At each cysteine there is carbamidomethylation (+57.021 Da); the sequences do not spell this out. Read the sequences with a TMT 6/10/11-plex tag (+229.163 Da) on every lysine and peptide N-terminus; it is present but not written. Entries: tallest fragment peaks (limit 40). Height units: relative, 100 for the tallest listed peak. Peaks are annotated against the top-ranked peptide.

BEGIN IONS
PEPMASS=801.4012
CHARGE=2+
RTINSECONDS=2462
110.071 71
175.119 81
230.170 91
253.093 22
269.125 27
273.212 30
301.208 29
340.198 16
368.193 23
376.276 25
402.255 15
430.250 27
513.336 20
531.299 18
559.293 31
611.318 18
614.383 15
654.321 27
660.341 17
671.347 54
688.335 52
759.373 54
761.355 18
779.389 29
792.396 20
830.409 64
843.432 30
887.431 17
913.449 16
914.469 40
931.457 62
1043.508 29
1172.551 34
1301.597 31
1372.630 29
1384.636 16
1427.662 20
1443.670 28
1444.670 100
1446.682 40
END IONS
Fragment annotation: 230.170 [whole tag] | 175.119 [y1] | 830.409 [b6] | 931.457 [b7] | 671.347 [y7] | 759.373 [b5] | 688.335 [b4] | 914.469 [y10] | 1172.551 [y12] | 1301.597 [y13] | 559.293 [b3] | 843.432 [y9] | 273.212 [a1] | 301.208 [b1] | 1043.508 [y11] | 269.125 [PGGG internal] | 430.250 [b2] | 654.321 [y7-NH3] | 368.193 [PGGGV internal] | 792.396 [precursor-H2O 2+] | 531.299 [a3] | 660.341 [a4] | 913.449 [b7-H2O] | 402.255 [a2]
Peptide call: AEEEAATPGGGVER
Estimated probability: 99%
Calculated monoisotopic mass: 1600.7896 Da
From protein: Sal-like protein 2 (SALL2, Q9Y467)
Position in protein: 461-474
Taxon: Homo sapiens
Neutral mass: 1600.788 Da
Order not shown by the fragments: P8-E13

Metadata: Taxonomy: Homo sapiens. Sample details: strain: HEK293; material: cell lysate; treatment: anti-myc co-immunoprecipitation (PMP22 bait); extract: anti-myc immunoprecipitate; method: TMT 6-plex, MudPIT LC-MS/MS. Proteins were proteolysed with trypsin. Fragmentation was carried out by HCD.